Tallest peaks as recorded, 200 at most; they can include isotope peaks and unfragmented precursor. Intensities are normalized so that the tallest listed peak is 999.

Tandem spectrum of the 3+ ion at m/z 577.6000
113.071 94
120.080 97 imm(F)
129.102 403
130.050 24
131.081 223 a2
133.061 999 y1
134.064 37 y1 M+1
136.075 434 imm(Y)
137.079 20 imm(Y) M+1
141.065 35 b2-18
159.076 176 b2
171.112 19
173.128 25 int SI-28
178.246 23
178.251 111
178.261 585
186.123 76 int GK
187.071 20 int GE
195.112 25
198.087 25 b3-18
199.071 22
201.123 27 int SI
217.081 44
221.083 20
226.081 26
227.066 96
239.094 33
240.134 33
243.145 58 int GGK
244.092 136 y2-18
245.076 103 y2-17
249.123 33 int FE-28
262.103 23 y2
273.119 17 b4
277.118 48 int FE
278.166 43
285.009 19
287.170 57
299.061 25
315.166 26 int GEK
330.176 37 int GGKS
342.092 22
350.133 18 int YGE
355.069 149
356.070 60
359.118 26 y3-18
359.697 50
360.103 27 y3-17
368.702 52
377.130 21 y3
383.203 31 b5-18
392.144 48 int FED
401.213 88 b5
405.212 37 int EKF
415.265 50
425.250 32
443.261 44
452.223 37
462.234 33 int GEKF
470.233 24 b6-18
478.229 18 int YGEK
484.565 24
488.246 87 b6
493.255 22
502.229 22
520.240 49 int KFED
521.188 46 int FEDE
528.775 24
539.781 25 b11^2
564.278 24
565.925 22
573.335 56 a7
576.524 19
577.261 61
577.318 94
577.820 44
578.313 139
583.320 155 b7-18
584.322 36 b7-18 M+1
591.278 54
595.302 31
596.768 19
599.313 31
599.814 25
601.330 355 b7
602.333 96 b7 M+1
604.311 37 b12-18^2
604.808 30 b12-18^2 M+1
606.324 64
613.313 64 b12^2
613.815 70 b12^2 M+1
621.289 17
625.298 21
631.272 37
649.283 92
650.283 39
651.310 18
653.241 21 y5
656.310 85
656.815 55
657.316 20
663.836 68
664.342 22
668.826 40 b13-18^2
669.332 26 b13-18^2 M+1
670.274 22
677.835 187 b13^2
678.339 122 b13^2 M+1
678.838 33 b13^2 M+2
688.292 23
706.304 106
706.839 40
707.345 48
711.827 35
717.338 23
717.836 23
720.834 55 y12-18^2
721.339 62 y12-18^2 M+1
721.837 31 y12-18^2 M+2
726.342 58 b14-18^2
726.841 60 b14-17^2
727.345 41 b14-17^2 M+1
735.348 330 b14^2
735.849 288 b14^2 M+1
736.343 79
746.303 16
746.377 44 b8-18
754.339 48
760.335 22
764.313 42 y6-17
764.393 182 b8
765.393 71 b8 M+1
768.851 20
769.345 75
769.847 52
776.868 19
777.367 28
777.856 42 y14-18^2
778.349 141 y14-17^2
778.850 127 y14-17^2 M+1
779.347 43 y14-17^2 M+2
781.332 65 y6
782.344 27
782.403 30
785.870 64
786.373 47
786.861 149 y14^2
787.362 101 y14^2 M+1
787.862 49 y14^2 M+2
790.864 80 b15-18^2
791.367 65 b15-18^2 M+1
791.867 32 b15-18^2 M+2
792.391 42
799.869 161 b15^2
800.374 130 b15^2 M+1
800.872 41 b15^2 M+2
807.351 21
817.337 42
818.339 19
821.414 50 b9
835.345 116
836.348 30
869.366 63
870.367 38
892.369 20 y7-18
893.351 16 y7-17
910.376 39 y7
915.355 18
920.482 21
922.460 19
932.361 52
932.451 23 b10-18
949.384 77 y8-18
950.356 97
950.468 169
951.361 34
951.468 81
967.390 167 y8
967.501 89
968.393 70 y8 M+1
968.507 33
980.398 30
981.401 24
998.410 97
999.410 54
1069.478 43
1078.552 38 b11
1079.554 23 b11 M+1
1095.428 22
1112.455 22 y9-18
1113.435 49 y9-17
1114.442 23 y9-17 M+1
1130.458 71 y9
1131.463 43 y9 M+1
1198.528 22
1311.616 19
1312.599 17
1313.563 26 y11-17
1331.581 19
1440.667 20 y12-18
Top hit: GTGGKSIYGEKFEDEN
Certainty: 99%
Mods: none
Molecular formula: C74H111N19O29
Calculated monoisotopic mass: 1729.7795 Da
Error: -0.8 ppm
Share of listed intensity explained: 58%
Backbone bonds with an ion: 13 of 15
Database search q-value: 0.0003
Organism: Homo sapiens
Observed mass: 1729.778 Da

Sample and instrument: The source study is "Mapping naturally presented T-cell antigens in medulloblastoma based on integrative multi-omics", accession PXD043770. The origin of the sample is Homo sapiens. Sample conditions: material: brain tumor tissue; clinical group: medulloblastoma; extract: HLA class II immunoprecipitation (Tü39 and L243). The peptides were measured without protease digestion. Instrument: Orbitrap Fusion Lumos; fragmentation: HCD.